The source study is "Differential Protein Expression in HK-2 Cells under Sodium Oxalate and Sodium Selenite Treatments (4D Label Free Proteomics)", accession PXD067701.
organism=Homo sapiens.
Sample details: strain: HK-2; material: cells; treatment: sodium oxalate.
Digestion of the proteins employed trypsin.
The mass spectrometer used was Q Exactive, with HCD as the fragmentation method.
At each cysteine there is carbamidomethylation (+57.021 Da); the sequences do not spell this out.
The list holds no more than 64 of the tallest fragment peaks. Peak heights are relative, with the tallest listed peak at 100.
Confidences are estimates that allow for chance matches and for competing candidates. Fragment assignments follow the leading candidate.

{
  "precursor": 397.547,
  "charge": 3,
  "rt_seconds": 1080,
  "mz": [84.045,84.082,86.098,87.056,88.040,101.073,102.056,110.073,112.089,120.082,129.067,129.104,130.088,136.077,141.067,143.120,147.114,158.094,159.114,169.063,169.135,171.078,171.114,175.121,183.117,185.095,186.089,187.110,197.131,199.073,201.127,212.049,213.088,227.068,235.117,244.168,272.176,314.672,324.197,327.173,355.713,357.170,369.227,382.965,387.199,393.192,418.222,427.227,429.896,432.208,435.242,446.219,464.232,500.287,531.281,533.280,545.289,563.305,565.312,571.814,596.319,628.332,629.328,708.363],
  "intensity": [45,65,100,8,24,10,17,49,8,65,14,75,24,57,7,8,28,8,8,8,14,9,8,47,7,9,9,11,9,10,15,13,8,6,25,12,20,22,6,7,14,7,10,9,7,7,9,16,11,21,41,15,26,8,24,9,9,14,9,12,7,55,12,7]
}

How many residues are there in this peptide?
A total of 11 residues.

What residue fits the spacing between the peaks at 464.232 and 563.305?
The two peaks differ by 99.073; this matches valine (V), residue mass 99.068.

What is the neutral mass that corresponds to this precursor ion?
It is 1189.619 Da, since (m/z − 1.00728) × 3 gives that value.

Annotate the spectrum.
  175.121 y1 +R
  272.176 y2 +P
  432.208 y3 +C
  531.281 y4 +V
  628.332 y5 +P
  314.672 y5^2+
  435.242 y8^2+ +AAV
  393.192 b4
  464.232 b5 +A
  563.305 b6 +V
  158.094 y1-NH3
  446.219 b5-H2O
  545.289 b6-H2O
  327.173 PSAA internal
  110.073 immonium H
  112.089 immonium R-NH3

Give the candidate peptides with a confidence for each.
HPSAAVPVCPR, probability 0.99

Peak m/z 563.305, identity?
The ion b6 accounts for m/z 563.305: the first 6 residues (HPSAAV), charge 1+.

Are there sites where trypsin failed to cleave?
None.

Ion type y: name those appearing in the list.
y1, y2, y3, y4, y5 and y8.